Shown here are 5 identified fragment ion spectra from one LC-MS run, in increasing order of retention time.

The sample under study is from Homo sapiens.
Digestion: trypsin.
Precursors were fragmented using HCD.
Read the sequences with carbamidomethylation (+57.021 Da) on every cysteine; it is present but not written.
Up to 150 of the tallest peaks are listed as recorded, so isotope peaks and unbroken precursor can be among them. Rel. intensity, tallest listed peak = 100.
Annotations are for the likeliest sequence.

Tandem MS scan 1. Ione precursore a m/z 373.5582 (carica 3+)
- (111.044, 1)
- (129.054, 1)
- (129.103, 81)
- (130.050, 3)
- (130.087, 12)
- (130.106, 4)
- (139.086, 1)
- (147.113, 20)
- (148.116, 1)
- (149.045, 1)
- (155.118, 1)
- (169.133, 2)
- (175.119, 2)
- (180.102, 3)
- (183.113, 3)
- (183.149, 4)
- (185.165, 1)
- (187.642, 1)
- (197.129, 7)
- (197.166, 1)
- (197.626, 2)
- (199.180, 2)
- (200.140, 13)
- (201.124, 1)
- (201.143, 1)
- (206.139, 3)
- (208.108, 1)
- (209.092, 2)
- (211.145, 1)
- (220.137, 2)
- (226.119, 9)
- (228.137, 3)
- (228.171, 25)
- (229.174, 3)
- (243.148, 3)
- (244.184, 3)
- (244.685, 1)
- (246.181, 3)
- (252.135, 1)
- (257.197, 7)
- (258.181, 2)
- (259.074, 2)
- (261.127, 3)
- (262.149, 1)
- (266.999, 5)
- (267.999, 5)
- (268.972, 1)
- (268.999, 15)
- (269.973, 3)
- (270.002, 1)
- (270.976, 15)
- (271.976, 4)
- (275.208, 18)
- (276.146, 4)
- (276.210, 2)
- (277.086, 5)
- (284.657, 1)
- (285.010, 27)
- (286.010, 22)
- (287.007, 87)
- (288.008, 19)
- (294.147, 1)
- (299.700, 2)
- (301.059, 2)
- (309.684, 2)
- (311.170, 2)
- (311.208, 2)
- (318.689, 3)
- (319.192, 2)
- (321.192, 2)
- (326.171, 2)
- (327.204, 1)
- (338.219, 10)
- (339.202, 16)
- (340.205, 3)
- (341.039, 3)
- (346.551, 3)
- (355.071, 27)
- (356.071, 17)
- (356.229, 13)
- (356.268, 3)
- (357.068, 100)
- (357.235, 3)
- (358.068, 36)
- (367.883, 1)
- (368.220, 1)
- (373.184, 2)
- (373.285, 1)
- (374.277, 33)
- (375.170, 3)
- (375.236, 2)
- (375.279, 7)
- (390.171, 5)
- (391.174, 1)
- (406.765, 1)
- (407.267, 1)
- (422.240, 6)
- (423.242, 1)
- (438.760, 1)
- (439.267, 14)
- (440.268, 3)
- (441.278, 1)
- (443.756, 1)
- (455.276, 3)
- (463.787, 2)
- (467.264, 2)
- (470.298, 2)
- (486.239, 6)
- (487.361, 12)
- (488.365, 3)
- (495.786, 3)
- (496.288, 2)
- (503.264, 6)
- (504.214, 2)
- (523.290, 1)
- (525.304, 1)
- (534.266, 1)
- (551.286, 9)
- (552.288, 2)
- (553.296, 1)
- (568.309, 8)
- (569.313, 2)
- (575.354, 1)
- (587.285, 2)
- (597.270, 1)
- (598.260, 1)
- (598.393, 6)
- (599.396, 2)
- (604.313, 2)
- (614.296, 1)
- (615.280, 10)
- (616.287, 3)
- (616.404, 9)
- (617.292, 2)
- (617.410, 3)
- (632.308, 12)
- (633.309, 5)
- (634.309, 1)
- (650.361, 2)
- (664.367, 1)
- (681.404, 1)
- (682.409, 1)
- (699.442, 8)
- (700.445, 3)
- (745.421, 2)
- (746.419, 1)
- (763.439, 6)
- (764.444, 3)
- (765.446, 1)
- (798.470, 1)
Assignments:
- y1, 147.113
- y2, 275.208
- y3++, 187.642
- y4, 487.361
- y4++, 244.184
- y5, 616.404
- y6, 763.439
- y7++, 438.760
- y8++, 495.786
- b2, 243.148
- b3, 356.229
- b4, 503.264
- b4++, 252.135
- b5, 632.308
- y1-H2O, 129.103
- y1-NH3, 130.087
- y2-H2O, 257.197
- y2-NH3, 258.181
- y3-H2O, 356.268
- y5-H2O, 598.393
- y5-H2O++, 299.700
- y6-CH4SO, 699.442
- y7-CH4SO++, 406.765
- y8-CH4SO++, 463.787
- b2-NH3, 226.119
- b3-H2O, 338.219
- b3-NH3, 339.202
- b4-CH4SO, 439.267
- b4-NH3, 486.239
- b5-CH4SO, 568.309
- b5-H2O, 614.296
- b5-NH3, 615.280
- a5, 604.313
- p-NH3+++, 367.883
- NLM[Oxidation] internal, 375.170
- LM[Oxidation]E internal, 390.171
- EIVK internal, 470.298
- NLM[Oxidation]E internal, 504.214
- y1-H2O isotope, 130.106
- y1 isotope, 148.116
- y4++ isotope, 244.685
- y2 isotope, 276.210
- b3-NH3 isotope, 340.205
- b3 isotope, 357.235
- p-NH3+++ isotope, 368.220
- LM[Oxidation]E internal isotope, 391.174
- y7-CH4SO++ isotope, 407.267
- b4-CH4SO isotope, 440.268
- y4 isotope, 488.365
- y8++ isotope, 496.288
- b5-CH4SO isotope, 569.313
- y5-H2O isotope, 599.396
- b5-NH3 isotope, 616.287
- b5-NH3 2nd isotope, 617.292
- y5 isotope, 617.410
- b5 isotope, 633.309
- b5 2nd isotope, 634.309
- y6-CH4SO isotope, 700.445
- y6 isotope, 764.444
- y6 2nd isotope, 765.446
Peptide call: KNLM[Oxidation]EIVKK (confident)
PTMs: oxidation on M4
Molecular formula: C49H91N13O14S
Protein: AP-3 complex subunit delta-1 (AP3D1, O14617)

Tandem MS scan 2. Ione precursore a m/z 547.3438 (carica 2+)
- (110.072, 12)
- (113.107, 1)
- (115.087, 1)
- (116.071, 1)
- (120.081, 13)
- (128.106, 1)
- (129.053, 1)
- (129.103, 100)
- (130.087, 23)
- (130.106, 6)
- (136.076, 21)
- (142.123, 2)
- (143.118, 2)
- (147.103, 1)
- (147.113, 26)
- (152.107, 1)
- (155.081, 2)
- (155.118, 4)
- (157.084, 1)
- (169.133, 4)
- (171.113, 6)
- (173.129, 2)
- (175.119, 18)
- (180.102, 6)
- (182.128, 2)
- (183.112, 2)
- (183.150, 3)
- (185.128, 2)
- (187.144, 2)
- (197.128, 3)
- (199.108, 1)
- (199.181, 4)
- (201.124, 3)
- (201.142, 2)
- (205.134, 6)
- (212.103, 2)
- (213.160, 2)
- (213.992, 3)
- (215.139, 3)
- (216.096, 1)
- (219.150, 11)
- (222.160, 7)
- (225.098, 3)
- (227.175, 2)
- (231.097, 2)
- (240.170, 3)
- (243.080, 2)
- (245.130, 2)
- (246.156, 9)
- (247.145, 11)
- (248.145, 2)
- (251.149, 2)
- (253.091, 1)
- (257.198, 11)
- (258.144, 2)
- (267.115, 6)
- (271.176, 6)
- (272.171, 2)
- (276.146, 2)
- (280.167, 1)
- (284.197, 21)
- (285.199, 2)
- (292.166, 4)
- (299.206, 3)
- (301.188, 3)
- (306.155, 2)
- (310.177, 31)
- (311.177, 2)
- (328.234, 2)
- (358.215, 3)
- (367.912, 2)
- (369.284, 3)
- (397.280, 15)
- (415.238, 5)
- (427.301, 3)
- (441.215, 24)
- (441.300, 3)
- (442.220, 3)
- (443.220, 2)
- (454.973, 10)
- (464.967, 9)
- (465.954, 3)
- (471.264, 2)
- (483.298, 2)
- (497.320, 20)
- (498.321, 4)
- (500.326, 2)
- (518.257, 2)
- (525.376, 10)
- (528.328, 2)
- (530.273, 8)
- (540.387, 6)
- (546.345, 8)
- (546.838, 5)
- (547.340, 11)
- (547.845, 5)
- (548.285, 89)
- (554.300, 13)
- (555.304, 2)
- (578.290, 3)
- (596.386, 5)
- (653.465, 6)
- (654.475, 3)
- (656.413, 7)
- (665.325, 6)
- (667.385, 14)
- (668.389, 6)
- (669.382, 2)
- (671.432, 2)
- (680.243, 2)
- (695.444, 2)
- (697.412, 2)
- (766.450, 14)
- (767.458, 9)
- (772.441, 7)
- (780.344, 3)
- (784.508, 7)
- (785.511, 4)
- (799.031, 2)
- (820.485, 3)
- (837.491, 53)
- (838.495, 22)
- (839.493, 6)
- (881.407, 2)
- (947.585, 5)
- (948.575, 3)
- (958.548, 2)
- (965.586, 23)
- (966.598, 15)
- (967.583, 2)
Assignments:
- y1, 147.113
- y2, 310.177
- y3, 441.215
- y4, 554.300
- y5, 667.385
- y6, 766.450
- y7, 837.491
- y8, 965.586
- y8++, 483.298
- b2, 257.198
- b3, 328.234
- b4, 427.301
- b5, 540.387
- b6, 653.465
- b7, 784.508
- b8, 947.585
- y1-H2O, 129.103
- y1-NH3, 130.087
- y2-H2O, 292.166
- y8-NH3, 948.575
- b2-NH3, 240.170
- p++, 547.340
- AVL internal, 284.197
- KAV internal, 299.206
- LIM internal, 358.215
- AVLI internal, 397.280
- Y immonium, 136.076
- y1-H2O isotope, 130.106
- AVL internal isotope, 285.199
- y2 isotope, 311.177
- y3 isotope, 442.220
- y3 2nd isotope, 443.220
- p++ isotope, 547.845
- y4 isotope, 555.304
- y5 isotope, 668.389
- y6 isotope, 767.458
- b7 isotope, 785.511
- y7 isotope, 838.495
- y7 2nd isotope, 839.493
- y8 isotope, 966.598
Peptide call: KKAVLIMYK (confident)
PTMs: none
Molecular formula: C52H92N12O11S
Protein: AP-3 complex subunit delta-1 (AP3D1, O14617)

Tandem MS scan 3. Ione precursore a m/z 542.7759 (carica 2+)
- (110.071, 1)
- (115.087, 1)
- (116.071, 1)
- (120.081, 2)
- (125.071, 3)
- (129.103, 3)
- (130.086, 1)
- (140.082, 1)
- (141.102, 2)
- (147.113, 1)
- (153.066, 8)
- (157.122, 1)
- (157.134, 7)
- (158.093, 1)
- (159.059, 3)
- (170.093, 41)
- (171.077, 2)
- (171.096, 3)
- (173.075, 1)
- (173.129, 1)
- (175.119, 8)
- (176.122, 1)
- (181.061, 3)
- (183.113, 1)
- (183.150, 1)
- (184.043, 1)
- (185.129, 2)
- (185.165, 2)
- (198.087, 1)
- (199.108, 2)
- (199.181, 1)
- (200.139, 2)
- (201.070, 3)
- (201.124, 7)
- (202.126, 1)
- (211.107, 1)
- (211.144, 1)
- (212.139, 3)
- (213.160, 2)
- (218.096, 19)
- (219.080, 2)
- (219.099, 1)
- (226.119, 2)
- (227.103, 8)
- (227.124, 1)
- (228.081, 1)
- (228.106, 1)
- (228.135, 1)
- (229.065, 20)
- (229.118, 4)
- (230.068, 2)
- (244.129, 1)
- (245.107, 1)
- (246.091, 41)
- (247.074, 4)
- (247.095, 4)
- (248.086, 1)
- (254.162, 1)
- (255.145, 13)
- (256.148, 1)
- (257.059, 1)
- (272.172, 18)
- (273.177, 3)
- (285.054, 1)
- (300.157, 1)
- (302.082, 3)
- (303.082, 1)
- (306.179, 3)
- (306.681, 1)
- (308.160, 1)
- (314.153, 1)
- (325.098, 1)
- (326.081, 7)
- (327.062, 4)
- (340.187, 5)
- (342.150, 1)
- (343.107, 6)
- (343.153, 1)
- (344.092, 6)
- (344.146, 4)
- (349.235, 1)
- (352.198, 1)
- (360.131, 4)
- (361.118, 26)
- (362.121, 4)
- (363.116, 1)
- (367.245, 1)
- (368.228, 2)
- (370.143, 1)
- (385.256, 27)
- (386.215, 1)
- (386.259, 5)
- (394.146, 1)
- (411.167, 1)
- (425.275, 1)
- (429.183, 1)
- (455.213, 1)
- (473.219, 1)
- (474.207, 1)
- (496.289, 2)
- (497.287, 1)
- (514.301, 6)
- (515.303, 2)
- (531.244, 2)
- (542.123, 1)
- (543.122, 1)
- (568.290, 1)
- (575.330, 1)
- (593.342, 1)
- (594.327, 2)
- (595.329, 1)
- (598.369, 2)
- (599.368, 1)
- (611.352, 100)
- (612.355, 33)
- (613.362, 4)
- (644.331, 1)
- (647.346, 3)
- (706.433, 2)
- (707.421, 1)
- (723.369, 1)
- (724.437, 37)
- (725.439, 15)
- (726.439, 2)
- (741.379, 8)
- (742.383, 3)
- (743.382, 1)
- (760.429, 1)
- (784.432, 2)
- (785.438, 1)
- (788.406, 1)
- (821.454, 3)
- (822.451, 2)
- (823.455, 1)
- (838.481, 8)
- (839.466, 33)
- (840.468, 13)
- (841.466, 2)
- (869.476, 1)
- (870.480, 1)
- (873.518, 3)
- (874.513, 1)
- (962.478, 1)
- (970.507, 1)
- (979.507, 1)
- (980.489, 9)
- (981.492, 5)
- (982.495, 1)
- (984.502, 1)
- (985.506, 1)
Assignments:
- y1, 175.119
- y2, 272.172
- y3, 385.256
- y4, 514.301
- y5, 611.352
- y5++, 306.179
- y6, 724.437
- y7, 839.466
- y8, 970.507
- b2, 246.091
- b3, 361.118
- b4, 474.207
- y1-NH3, 158.093
- y2-H2O, 254.162
- y2-NH3, 255.145
- y3-H2O, 367.245
- y3-NH3, 368.228
- y4-H2O, 496.289
- y5-H2O, 593.342
- y5-NH3, 594.327
- y6-H2O, 706.433
- y7-H2O, 821.454
- b2-H2O, 228.081
- b2-NH3, 229.065
- b3-H2O, 343.107
- b3-NH3, 344.092
- a2, 218.096
- LP-CO internal, 183.150
- PE-CO internal, 199.108
- N[Deamidated]L-CO internal, 201.124
- LP internal, 211.144
- MN[Deamidated]-CO internal, 219.080
- PE internal, 227.103
- N[Deamidated]L internal, 229.118
- MN[Deamidated] internal, 247.074
- LPE internal, 340.187
- N[Deamidated]LPE internal, 455.213
- y1 isotope, 176.122
- N[Deamidated]L-CO internal isotope, 202.126
- a2 isotope, 219.099
- PE internal isotope, 228.106
- b2-NH3 isotope, 230.068
- b2 isotope, 247.095
- y2-NH3 isotope, 256.148
- y2 isotope, 273.177
- y5++ isotope, 306.681
- b3 isotope, 362.121
- y3 isotope, 386.259
- y4-H2O isotope, 497.287
- y4 isotope, 515.303
- y5-NH3 isotope, 595.329
- y5 isotope, 612.355
- y5 2nd isotope, 613.362
- y6 isotope, 725.439
- y6 2nd isotope, 726.439
- y7-H2O isotope, 822.451
- y7-H2O 2nd isotope, 823.455
- y7 isotope, 840.468
- y7 2nd isotope, 841.466
Peptide call: NMN[Deamidated]LPEIPR (probable)
PTMs: deamidation on N3
Molecular formula: C46H77N13O15S
Protein: AP-3 complex subunit sigma-1 (AP3S1, Q92572)

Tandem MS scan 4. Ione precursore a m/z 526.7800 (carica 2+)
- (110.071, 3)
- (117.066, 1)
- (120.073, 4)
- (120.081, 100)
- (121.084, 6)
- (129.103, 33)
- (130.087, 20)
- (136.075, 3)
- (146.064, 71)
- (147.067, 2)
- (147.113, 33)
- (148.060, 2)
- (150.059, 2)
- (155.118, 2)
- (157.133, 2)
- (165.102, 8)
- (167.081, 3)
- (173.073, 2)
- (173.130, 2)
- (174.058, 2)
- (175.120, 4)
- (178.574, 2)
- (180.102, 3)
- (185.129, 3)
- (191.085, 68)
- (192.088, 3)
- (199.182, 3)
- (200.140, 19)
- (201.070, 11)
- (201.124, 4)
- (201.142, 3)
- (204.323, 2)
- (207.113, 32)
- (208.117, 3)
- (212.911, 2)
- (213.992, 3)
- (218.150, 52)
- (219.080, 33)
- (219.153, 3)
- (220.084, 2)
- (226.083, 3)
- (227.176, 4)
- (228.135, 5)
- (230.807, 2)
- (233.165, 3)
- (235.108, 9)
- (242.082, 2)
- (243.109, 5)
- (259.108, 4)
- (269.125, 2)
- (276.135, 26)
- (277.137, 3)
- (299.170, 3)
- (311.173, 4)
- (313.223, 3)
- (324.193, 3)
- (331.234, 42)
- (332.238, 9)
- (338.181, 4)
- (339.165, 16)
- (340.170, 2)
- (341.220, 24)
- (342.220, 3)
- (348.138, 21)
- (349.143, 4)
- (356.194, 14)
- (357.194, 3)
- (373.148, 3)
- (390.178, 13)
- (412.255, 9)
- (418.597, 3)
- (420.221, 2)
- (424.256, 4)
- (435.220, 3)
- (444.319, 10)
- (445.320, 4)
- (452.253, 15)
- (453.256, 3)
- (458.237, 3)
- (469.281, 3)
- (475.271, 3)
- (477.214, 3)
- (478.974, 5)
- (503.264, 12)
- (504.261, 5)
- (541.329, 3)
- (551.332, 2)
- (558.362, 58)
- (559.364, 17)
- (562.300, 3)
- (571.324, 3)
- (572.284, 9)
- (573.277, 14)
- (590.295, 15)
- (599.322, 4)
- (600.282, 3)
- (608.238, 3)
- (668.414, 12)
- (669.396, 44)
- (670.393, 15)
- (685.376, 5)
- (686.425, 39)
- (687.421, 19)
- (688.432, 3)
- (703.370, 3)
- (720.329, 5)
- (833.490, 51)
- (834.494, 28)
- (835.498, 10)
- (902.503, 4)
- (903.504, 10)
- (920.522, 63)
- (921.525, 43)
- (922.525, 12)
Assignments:
- y1, 147.113
- y2, 218.150
- y3, 331.234
- y4, 444.319
- y5, 558.362
- y6, 686.425
- y7, 833.490
- y8, 920.522
- b2, 219.080
- y1-H2O, 129.103
- y1-NH3, 130.087
- y2-H2O, 200.140
- y2-NH3, 201.124
- y3-H2O, 313.223
- y6-NH3, 669.396
- y8-H2O, 902.503
- y8-NH3++, 452.253
- b2-H2O, 201.070
- b3-H2O, 348.138
- a2, 191.085
- LA-CO internal, 157.133
- LA internal, 185.129
- LL-CO internal, 199.182
- SF-CO internal, 207.113
- LL internal, 227.176
- NL internal, 228.135
- SF internal, 235.108
- QN internal, 243.109
- FQ internal, 276.135
- NLL internal, 341.220
- QNL internal, 356.194
- FQN internal, 390.178
- NLLA internal, 412.255
- QNLL internal, 469.281
- FQNL internal, 503.264
- F immonium, 120.081
- F immonium isotope, 121.084
- a2 isotope, 192.088
- y2-H2O isotope, 201.142
- SF-CO internal isotope, 208.117
- y2 isotope, 219.153
- b2 isotope, 220.084
- FQ internal isotope, 277.137
- y3 isotope, 332.238
- NLL internal isotope, 342.220
- b3-H2O isotope, 349.143
- QNL internal isotope, 357.194
- y4 isotope, 445.320
- y5 isotope, 559.364
- y6-NH3 isotope, 670.393
- y7 isotope, 834.494
- y7 2nd isotope, 835.498
- y8-H2O isotope, 903.504
- y8 isotope, 921.525
- y8 2nd isotope, 922.525
Peptide call: MSFQNLLAK at M+1 (probable)
PTMs: none
Molecular formula: C47H78N12O13S
Protein: AP-3 complex subunit delta-1 (AP3D1, O14617)

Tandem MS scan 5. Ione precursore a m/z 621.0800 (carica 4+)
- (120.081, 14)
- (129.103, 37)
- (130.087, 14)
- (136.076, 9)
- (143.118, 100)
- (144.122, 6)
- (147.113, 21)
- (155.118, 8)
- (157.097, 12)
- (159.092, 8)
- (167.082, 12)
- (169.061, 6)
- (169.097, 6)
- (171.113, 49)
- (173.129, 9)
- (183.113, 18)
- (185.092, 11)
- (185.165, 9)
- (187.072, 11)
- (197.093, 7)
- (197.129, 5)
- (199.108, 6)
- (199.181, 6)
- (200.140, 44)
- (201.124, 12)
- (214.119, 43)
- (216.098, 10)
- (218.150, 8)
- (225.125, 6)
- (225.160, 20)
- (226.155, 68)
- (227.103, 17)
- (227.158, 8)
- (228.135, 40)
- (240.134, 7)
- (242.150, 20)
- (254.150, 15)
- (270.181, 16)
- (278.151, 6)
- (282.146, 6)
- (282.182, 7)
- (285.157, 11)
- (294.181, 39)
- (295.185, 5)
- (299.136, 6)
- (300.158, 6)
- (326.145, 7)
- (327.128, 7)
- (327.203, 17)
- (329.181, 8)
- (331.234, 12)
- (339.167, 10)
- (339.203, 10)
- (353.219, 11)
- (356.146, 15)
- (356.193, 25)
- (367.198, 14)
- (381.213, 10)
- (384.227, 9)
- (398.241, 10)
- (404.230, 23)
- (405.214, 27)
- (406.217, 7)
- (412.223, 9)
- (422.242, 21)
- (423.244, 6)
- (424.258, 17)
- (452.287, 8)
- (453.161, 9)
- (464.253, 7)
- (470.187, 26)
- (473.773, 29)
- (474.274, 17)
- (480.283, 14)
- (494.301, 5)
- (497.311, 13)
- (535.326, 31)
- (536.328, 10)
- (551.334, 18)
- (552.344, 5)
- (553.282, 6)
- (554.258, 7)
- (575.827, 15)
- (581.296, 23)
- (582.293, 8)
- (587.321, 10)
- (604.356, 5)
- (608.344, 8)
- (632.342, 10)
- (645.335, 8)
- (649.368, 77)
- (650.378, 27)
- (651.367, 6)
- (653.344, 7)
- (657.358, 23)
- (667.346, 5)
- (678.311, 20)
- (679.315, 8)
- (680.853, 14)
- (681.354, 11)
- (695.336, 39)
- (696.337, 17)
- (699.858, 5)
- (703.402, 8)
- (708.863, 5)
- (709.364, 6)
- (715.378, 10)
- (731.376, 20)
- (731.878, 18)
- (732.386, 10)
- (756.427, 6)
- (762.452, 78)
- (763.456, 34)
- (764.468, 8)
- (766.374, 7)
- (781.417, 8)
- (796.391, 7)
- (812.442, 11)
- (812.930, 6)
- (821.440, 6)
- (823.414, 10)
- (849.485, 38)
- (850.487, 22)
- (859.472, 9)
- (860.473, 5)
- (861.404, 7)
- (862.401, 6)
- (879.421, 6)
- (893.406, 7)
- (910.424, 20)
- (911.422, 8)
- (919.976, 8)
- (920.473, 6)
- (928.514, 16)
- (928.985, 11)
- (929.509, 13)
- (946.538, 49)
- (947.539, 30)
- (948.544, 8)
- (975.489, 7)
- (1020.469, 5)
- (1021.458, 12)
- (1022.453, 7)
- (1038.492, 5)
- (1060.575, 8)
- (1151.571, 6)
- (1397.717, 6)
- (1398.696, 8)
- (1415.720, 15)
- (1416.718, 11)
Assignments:
- y1, 147.113
- y2, 294.181
- y3, 422.242
- y4, 535.326
- y5, 649.368
- y6, 762.452
- y7, 849.485
- y8, 946.538
- y8++, 473.773
- y9, 1060.575
- y12, 1415.720
- b2, 171.113
- b3, 270.181
- b4, 384.227
- b5, 497.311
- y1-H2O, 129.103
- y1-NH3, 130.087
- y3-H2O, 404.230
- y3-NH3, 405.214
- y5-NH3, 632.342
- y12-H2O, 1397.717
- y12-NH3, 1398.696
- y17-NH3++, 919.976
- b4-NH3, 367.198
- b5-NH3, 480.283
- b6-H2O, 608.344
- a2, 143.118
- PS-CO internal, 157.097
- PS-H2O internal, 167.082
- AP internal, 169.097
- SL-CO internal, 173.129
- SL-H2O internal, 183.113
- PS internal, 185.092
- PE-CO internal, 199.108
- NL-CO internal, 200.140
- SL internal, 201.124
- VN internal, 214.119
- SGA internal, 216.098
- PK internal, 226.155
- PE internal, 227.103
- NL internal, 228.135
- IQ internal, 242.150
- NPS internal, 299.136
- LVN internal, 327.203
- PEE internal, 356.146
- NIQ internal, 356.193
- NPSL internal, 412.223
- PEEN internal, 470.187
- PKPEE internal, 581.296
- PKPEEN internal, 695.336
- F immonium, 120.081
- a2 isotope, 144.122
- PK internal isotope, 227.158
- y2 isotope, 295.185
- y3-NH3 isotope, 406.217
- y3 isotope, 423.244
- y8++ isotope, 474.274
- y4 isotope, 536.328
- PKPEEN internal isotope, 696.337
- y6 isotope, 763.456
- y7 isotope, 850.487
- y17-NH3++ isotope, 920.473
- y8 isotope, 947.539
- y8 2nd isotope, 948.544
- y12 isotope, 1416.718
Peptide call: GLVNLQ[Deamidated]SGAPKPEENPSLNIQFK (probable); GLVNLQSGAPKPEEN[Deamidated]PSLNIQFK (unlikely)
PTMs: deamidation on Q6
Molecular formula: C110H177N29O36
Protein: AP-3 complex subunit mu-1 (AP3M1, Q9Y2T2)